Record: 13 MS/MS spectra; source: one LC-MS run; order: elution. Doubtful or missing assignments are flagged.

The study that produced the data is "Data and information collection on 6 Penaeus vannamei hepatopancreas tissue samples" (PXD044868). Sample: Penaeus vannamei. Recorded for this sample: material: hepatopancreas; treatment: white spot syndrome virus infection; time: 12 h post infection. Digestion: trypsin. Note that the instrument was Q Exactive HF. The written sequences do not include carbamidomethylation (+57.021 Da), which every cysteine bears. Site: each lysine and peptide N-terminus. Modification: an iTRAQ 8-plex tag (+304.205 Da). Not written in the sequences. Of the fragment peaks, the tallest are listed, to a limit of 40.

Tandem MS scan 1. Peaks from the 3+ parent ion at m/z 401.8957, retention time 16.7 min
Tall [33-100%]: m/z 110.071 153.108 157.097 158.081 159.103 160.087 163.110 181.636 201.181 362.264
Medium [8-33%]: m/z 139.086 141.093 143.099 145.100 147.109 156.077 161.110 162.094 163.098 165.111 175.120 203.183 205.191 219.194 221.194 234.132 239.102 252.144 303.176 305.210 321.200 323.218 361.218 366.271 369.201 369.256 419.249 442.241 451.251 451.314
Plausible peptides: none found
Neutral mass: 1202.665 Da

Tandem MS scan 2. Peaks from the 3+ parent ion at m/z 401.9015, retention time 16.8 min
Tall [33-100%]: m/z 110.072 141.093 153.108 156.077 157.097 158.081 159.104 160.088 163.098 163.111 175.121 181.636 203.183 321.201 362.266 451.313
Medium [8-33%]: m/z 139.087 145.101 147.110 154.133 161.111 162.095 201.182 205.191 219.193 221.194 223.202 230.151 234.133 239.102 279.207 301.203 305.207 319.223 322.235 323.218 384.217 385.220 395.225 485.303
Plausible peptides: not identified
Neutral mass: 1202.683 Da

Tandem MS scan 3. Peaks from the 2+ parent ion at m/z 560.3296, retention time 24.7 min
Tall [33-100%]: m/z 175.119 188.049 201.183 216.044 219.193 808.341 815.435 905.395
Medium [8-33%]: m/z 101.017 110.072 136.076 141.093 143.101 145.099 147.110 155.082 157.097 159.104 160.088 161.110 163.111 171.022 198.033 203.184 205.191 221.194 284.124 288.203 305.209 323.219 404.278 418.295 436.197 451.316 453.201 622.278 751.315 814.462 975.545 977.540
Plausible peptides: unassigned
Neutral mass: 1118.645 Da

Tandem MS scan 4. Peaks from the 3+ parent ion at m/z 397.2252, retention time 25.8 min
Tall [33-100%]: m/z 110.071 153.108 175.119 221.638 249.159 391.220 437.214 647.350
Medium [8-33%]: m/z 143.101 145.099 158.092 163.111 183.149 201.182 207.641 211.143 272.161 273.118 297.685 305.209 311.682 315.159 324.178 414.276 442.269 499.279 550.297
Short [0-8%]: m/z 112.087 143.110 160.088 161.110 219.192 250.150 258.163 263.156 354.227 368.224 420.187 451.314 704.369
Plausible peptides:
- HTPIFDR 0.80
Neutral mass: 1188.654 Da
Ions assigned: 110.071: immonium H, 112.087: immonium R-NH3, 158.092: y1-NH3, 175.119: y1, 183.149: internal PI-CO, 211.143: internal PI, 221.638: b1++, 263.156: b2-H2O++, 272.161: b2++, 273.118: y2-NH3, 305.209: intact tag, 311.682: b3-H2O++, 324.178: y5++, 368.224: b4-H2O++, 391.220: prec-H2O+++, 414.276: a1, 420.187: y3-NH3, 437.214: y3, 442.269: b1, 550.297: y4, 647.350: y5

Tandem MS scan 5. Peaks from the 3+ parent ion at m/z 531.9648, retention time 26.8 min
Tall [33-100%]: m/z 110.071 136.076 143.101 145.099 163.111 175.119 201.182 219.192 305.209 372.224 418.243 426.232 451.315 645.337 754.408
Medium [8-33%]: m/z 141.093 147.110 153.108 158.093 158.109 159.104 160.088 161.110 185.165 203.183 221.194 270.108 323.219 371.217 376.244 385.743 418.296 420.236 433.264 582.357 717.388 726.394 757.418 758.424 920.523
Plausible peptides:
- AEGFDKYR 0.30
Neutral mass: 1592.873 Da
Ions assigned: 136.076: immonium Y, 158.093: y1-NH3, 175.119: y1, 376.244: b1, 385.743: y3++

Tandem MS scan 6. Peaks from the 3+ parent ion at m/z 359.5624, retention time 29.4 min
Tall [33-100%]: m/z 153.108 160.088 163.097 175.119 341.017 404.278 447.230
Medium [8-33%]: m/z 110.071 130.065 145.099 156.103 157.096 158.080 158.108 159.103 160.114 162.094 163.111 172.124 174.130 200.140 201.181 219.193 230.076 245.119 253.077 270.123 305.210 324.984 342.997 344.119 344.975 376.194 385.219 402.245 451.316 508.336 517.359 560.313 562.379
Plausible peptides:
- VILASNR 0.80
Neutral mass: 1075.665 Da
Ions assigned: 175.119: y1, 305.210: intact tag, 376.194: y3, 404.278: b1, 447.230: y4, 517.359: b2, 560.313: y5

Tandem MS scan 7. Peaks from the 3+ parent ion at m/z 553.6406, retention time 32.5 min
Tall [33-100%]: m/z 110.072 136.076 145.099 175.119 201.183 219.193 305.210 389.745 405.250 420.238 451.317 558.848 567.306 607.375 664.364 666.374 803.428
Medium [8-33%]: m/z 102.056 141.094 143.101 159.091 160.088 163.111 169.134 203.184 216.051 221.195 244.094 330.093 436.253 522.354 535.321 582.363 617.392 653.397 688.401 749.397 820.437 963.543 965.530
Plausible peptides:
- DFVPVDGSSK 0.35
Neutral mass: 1657.900 Da
Ions assigned: 305.210: intact tag, 420.238: b1, 451.317: y1, 567.306: b2, 607.375: y3-H2O, 666.374: b3

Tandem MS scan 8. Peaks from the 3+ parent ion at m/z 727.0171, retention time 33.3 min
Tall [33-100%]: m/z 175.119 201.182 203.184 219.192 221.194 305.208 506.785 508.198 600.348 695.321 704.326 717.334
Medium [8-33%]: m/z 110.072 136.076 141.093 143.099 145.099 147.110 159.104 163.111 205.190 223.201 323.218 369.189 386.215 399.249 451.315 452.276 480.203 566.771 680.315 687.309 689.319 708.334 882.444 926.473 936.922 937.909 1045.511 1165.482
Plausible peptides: no peptide assigned
Neutral mass: 2178.029 Da

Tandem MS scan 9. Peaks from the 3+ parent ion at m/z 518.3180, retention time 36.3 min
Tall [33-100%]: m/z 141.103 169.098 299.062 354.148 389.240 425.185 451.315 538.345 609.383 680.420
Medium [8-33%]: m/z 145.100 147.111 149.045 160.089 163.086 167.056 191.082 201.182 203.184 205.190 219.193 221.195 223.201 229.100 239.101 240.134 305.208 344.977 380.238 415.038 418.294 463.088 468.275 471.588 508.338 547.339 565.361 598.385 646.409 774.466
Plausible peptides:
- IEVQLTNK 0.80
Neutral mass: 1551.932 Da
Ions assigned: 418.294: b1, 451.315: y1, 547.339: b2, 565.361: y2, 646.409: b3, 774.466: b4

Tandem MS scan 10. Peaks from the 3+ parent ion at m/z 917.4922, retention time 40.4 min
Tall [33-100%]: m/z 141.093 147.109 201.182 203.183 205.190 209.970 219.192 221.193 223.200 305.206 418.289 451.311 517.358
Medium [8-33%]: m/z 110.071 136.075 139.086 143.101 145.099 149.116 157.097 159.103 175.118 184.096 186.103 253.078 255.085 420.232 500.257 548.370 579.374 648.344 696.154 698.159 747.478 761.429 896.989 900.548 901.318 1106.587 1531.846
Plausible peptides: none found
Neutral mass: 2749.455 Da

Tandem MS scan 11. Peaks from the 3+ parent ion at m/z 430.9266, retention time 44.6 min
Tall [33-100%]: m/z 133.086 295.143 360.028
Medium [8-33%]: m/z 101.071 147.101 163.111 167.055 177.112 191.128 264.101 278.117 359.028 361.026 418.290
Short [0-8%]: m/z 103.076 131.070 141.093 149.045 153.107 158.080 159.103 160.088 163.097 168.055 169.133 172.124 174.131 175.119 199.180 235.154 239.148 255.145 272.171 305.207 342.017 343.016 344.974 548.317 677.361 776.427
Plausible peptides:
- IPVEYLPR 0.90
Theoretical neutral mass: 1289.7650 Da
Explained intensity: 4%
Organism: Penaeus vannamei
Neutral mass: 1289.758 Da
Order not fixed by the main ion series: I1-P2, Y5-L6
Ions assigned: 175.119: y1, 255.145: y2-NH3, 272.171: y2, 548.317: y4, 677.361: y5, 776.427: y6

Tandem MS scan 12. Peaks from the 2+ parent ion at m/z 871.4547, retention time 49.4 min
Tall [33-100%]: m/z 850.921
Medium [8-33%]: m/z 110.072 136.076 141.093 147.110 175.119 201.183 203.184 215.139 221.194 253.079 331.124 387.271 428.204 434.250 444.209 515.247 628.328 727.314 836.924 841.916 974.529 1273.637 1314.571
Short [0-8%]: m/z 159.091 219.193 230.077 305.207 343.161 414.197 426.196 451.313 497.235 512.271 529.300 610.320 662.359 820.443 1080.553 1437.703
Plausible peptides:
- ELDAQVLEMAYR 0.45
Neutral mass: 1740.895 Da
Ions assigned: 136.076: immonium Y, 175.119: y1, 434.250: b1, 662.359: b3, 1080.553: y9

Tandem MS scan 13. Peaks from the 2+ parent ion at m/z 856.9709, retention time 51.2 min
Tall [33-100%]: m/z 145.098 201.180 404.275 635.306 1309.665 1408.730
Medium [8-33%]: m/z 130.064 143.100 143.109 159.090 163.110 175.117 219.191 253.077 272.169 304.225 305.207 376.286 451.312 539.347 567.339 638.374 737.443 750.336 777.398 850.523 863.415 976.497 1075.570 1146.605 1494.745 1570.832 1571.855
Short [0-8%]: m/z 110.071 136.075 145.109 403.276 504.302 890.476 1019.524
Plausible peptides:
- VYAVIIDAGSTGSR 0.98
Theoretical neutral mass: 1711.9412 Da
Explained intensity: 61%
Organism: Penaeus vannamei
Neutral mass: 1711.927 Da
Order not fixed by the main ion series: A8-S13
Ions assigned: 136.075: immonium Y, 175.117: y1, 305.207: intact tag, 376.286: a1, 404.275: b1, 539.347: a2, 567.339: b2, 635.306: y7, 638.374: b3, 737.443: b4, 750.336: y8, 850.523: b5, 863.415: y9, 976.497: y10, 1075.570: y11, 1146.605: y12, 1309.665: y13